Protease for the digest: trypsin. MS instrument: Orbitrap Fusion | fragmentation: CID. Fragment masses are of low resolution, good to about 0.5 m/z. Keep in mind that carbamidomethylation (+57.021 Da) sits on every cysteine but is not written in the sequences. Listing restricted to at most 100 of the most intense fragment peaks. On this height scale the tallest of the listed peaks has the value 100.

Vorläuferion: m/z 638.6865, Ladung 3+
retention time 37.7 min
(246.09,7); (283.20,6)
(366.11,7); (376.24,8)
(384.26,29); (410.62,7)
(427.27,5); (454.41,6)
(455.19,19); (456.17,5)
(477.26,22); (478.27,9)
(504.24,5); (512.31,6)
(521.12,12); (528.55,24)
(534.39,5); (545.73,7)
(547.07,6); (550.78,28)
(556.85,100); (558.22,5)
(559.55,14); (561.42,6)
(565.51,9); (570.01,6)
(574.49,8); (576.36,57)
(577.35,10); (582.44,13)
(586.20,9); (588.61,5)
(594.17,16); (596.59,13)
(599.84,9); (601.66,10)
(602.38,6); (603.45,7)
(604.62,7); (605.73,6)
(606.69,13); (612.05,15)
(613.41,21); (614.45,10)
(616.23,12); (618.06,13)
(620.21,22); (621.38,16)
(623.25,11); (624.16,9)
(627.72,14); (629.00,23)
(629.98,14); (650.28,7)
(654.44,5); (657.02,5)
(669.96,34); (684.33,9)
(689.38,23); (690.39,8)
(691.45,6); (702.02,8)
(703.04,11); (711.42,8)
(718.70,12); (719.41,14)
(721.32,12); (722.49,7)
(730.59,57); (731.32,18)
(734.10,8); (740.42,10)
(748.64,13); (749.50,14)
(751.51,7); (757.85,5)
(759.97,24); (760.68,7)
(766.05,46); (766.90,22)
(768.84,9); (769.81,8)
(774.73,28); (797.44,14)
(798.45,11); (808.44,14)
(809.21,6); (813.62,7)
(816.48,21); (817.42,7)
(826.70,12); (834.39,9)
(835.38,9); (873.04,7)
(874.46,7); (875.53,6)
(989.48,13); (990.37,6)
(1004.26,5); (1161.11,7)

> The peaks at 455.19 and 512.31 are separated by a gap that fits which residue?
A difference of 57.12 is observed; it matches glycine (G), residue mass 57.02.

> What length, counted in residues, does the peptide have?
The peptide has 19 residues.

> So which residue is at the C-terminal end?
Arginine [R].

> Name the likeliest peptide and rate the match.
VFHAGTALKDGQIVTSGGR, 0.99

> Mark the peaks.
y4 376.24
b3 384.26
a4 427.27
b4 455.19
b4+i 456.17
y5 477.26
y5+i 478.27
b5 512.31
b10(2+) 521.12
y17(3+) 556.85
y11(2+) 559.55
y6 576.36
y6+i 577.35
b6 or b12(2+) 613.41
b13(2+) 669.96
b7 684.33
y7 689.38
y7+i 690.39
y14(2+) 702.02
b14(2+) 719.41
y15(2+) 730.59
y16(2+) 766.05
b8 797.44
b16(2+) 813.62
y17(2+) 834.39
y9 874.46
y10 989.48
y10+i 990.37